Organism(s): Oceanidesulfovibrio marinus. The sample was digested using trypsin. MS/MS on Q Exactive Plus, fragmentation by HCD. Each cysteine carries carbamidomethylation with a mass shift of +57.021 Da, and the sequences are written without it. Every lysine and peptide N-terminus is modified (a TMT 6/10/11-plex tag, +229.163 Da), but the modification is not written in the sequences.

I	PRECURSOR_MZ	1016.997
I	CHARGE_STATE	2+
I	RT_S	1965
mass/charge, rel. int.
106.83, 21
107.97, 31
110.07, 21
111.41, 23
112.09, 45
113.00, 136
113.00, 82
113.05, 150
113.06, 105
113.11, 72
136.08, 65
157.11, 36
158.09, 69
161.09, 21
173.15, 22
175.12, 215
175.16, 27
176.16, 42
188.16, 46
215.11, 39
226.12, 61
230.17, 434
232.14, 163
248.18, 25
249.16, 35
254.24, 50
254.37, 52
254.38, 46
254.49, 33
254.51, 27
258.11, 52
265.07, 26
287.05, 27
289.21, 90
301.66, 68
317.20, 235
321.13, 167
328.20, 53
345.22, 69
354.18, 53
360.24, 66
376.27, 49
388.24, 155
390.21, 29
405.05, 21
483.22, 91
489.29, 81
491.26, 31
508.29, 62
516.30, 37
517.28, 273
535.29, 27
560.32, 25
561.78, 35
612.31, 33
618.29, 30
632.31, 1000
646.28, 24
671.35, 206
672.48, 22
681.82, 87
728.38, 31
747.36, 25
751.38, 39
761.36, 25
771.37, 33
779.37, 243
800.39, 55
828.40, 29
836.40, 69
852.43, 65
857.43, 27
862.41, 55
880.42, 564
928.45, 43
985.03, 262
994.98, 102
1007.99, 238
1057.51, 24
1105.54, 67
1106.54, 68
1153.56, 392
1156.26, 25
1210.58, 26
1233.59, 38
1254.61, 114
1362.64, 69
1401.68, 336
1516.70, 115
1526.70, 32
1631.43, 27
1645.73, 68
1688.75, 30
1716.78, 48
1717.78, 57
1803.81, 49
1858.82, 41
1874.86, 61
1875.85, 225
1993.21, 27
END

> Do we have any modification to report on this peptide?
No, none.

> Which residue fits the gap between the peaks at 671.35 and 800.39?
The two peaks differ by 129.04; this matches glutamate (E), residue mass 129.04.

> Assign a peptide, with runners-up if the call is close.
SAEDFTPQQEYYIGR (confident)

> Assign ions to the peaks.
ion	m/z
immonium R-NH3	112.09
immonium Y	136.08
y1-H2O	157.11
y1-NH3	158.09
y1	175.12
y2-NH3	215.11
int PQ	226.12
whole tag	230.17
y2	232.14
int QE	258.11
a1	289.21
b1	317.20
y3-NH3	328.20
y3	345.22
int PQQ	354.18
a2	360.24
b2	388.24
int PQQE	483.22
a3	489.29
y4-NH3	491.26
y4	508.29
b3	517.28
b4	632.31
int PQQEY	646.28
y5	671.35
a5	751.38
b5	779.37
y6	800.39
a6	852.43
b6-H2O	862.41
b6	880.42
y7	928.45
parent-H2O²⁺	1007.99
b8	1105.54
b8 isotope	1106.54
y9	1153.56
b9	1233.59
y10	1254.61
b10	1362.64
y11	1401.68
y12	1516.70
y13	1645.73
b12	1688.75
y14	1716.78
y14 isotope	1717.78

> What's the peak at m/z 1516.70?
The peak at m/z 1516.70 is the ion y12, which here means the last 12 residues (DFTPQQEYYIGR), charge 1+.

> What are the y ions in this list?
y1, y2, y3, y4, y5, y6, y7, y9, y10, y11, y12, y13 and y14.